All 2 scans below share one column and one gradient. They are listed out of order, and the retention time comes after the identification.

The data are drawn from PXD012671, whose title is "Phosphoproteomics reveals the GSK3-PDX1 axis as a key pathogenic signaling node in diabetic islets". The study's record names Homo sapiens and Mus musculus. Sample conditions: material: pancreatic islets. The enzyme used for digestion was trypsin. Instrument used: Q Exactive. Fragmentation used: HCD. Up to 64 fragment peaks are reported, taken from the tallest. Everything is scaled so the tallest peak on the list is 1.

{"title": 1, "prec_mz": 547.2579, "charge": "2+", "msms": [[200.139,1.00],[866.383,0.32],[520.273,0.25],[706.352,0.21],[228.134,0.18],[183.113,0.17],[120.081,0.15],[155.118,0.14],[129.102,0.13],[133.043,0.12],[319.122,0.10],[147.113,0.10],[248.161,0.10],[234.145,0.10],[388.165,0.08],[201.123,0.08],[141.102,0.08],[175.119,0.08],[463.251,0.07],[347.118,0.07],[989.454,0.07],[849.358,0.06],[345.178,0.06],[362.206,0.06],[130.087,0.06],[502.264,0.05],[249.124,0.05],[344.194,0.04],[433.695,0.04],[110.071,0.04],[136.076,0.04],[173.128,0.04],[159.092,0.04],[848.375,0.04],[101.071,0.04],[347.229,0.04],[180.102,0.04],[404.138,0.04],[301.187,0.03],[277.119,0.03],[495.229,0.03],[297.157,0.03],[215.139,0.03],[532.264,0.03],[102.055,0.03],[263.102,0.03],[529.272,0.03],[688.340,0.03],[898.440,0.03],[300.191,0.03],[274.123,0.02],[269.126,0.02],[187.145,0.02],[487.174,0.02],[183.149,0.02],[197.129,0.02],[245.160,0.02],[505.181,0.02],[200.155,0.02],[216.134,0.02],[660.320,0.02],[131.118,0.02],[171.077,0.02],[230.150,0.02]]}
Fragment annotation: 147.113 is y1 +K; 234.145 is y2 +S; 362.206 is y3 +Q; 463.251 is y4 +T; 520.273 is y5 +G; 706.352 is y6 +W; 866.383 is y7 +C[Carbamidomethyl]; 433.695 is y7++; 228.134 is b2 +NI; 388.165 is b3 +C[Carbamidomethyl]; 129.102 is y1-H2O; 130.087 is y1-NH3; 216.134 is y2-H2O; 344.194 is y3-H2O; 345.178 is y3-NH3; 502.264 is y5-H2O; 688.340 is y6-H2O; 848.375 is y7-H2O; 849.358 is y7-NH3; 200.139 is a2; 274.123 is int IC[Carbamidomethyl]; 319.122 is int C[Carbamidomethyl]W-CO; 347.118 is int C[Carbamidomethyl]W; 404.138 is int C[Carbamidomethyl]WG; 101.071 is immonium Q; 133.043 is immonium C(cam); 159.092 is immonium W
Candidate peptides:
* NIC[Carbamidomethyl]WGTQSK (confidence 99%)
tR = 39.5 min

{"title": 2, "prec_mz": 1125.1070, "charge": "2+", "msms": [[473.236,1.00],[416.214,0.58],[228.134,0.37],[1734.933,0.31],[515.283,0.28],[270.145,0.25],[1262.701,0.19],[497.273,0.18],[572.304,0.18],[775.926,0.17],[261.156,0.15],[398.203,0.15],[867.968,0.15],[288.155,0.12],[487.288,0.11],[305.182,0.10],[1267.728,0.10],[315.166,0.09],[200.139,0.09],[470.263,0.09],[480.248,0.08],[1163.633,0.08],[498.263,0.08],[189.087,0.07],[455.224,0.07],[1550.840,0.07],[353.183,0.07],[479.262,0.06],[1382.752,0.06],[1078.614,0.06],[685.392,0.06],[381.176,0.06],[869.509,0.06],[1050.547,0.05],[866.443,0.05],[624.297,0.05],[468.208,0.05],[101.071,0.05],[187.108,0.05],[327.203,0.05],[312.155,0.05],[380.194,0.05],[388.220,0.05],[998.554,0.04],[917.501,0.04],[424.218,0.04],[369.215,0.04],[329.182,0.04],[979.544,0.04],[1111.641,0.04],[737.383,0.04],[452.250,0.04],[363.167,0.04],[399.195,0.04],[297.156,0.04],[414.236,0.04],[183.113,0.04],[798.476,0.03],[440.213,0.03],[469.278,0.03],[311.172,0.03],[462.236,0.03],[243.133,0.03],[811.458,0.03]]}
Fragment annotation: 261.156 is y3 +GGK; 473.236 is y5 +PD; 572.304 is y6 +V; 685.392 is y7 +L; 798.476 is y8 +L; 869.509 is y9 +A; 998.554 is y10 +E; 1111.641 is y11 +I; 1267.728 is y13 +GV; 1382.752 is y14 +N[Deamidated]; 1550.840 is y16 +PA; 775.926 is y16++; 1734.933 is y18 +PS; 867.968 is y18++; 917.501 is y19++ +V; 189.087 is b2 +TS; 288.155 is b3 +V; 416.214 is b4 +Q; 515.283 is b5 +V; 187.108 is y2-NH3; 455.224 is y5-H2O; 270.145 is b3-H2O; 398.203 is b4-H2O; 497.273 is b5-H2O; 388.220 is a4; 487.288 is a5; 200.139 is int VQ-CO; 228.134 is int VQ; 243.133 is int IE; 297.156 is int SVQ-H2O; 312.155 is int VPD; 315.166 is int SVQ; 327.203 is int VQV; 353.183 is int PSPA; 414.236 is int SVQV; 440.213 is int PAN[Deamidated]GV; 468.208 is int PSPAN[Deamidated]; 101.071 is immonium Q
Candidate peptides:
* TSVQVPSPAN[Deamidated]GVIEALLVPDGGK (confidence 99%)
tR = 102.7 min